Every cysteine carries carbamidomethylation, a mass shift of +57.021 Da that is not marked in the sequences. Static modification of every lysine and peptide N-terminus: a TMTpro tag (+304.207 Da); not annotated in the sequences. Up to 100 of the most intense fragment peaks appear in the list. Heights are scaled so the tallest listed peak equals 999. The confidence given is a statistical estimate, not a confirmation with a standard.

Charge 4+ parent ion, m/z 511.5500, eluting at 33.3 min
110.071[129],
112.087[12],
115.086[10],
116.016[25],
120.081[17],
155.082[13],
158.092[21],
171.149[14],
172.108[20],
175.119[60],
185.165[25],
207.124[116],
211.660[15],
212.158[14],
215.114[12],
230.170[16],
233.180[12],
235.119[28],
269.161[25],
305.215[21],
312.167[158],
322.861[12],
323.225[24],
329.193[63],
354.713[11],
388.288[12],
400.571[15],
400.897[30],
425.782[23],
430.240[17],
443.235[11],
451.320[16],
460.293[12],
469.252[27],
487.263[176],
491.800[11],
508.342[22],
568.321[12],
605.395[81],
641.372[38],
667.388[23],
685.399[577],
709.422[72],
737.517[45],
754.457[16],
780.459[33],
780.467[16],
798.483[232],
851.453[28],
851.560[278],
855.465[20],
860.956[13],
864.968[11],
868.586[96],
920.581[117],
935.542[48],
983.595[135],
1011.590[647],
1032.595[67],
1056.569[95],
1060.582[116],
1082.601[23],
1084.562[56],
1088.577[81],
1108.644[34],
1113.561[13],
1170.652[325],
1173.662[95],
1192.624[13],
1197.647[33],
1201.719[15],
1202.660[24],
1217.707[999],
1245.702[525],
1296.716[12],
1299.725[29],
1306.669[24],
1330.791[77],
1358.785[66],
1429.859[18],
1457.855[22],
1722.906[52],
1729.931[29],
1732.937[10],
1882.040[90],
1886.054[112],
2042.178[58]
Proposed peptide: KNCPHIVVGTPGR
Match confidence: almost certain, 99%
Lower-ranked matches: -
Molecular formula: C77[13C]14H153N23[15N]4O23S
Theoretical neutral mass: 2042.1704 Da
Error: +0.2 ppm
Matched intensity: 68%
Backbone bonds with an ion: 11 of 12
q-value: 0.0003
Protein match: Spliceosome RNA helicase Ddx39b (Ddx39b, Q63413)
Protein's organism: Rattus norvegicus
Observed mass: 2042.171 Da
Stretches of unproven order: P11-G12
Fragment assignments:
ion	m/z
immonium H	110.071
immonium R-NH3	112.087
int(PG)	155.082
y1-NH3+	158.092
y1+	175.119
int(PH-CO)	207.124
y2-NH3+	215.114
int(PH)	235.119
whole tag	305.215
y3-NH3+	312.167
y3+	329.193
y4+	430.240
y5-H2O+	469.252
y5+	487.263
y6-H2O+	568.321
y7-H2O+	667.388
y7+	685.399
b1+	737.517
y8-H2O+	780.467
y8+	798.483
b2+	851.560
y9+	935.542
a3+	983.595
b3+	1011.590
y10+	1032.595
b4+	1108.644
y11+	1192.624
a5+	1217.707
b5+	1245.702
y12+	1306.669
a6+	1330.791
b6+	1358.785
a7+	1429.859
b7+	1457.855

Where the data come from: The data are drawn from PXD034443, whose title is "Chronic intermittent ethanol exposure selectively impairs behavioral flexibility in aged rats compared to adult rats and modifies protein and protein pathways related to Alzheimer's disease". Species sampled: Rattus norvegicus. The sample: material: hippocampus; time: aged (70 weeks old at start); tmt mix: ethanol gavage and water gavage rats; fraction: 15. Enzyme: trypsin. Tandem mass spectra were obtained on Q Exactive HF.